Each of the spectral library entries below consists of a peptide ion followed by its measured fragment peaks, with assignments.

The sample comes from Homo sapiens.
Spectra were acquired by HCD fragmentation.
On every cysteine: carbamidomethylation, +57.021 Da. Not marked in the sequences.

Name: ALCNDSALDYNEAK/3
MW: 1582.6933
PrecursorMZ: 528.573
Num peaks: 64
102.055 7 imm(E)
110.071 9
120.081 9
129.066 7
129.102 16 y_1-H2O
130.086 12 y_1-NH3
133.043 13 imm(C(cam))
136.076 65 imm(Y)
143.118 6
147.113 20 y_1
157.134 28 a_2
173.129 6
175.086 10
185.129 14 b_2
201.123 17 y_2-NH3
218.150 19 y_2
219.113 6
229.118 13 int LD
244.092 9 int NE
251.102 14
267.111 6
275.081 6 int CN
278.113 6 int YN
315.130 5 int NEA
317.136 6
322.129 13
329.181 9 y_3-H2O
331.163 4
345.159 7 b_3
347.192 9 y_3
373.080 7
390.106 16 int CND
402.197 7
404.195 6
407.155 6 int YNE
420.161 3
442.103 3
444.209 7 y_4-NH3
461.234 23 y_4
513.141 4
522.181 8 int DYNE
574.232 12 b_5
597.225 15
602.194 3
602.313 16
607.263 3
624.299 58 y_5
626.225 8
643.248 12 b_6-H2O
644.234 7 b_6-NH3
661.258 9 b_6
682.311 6
697.259 10
710.307 13
714.284 4 b_7-H2O
715.275 11 b_7-NH3
721.312 4 y_6-H2O
722.298 3 y_6-NH3
732.292 14 b_7
739.325 100 y_6
765.384 3
845.378 7 b_8
852.409 37 y_7
923.437 9 y_8
Certainty: 99%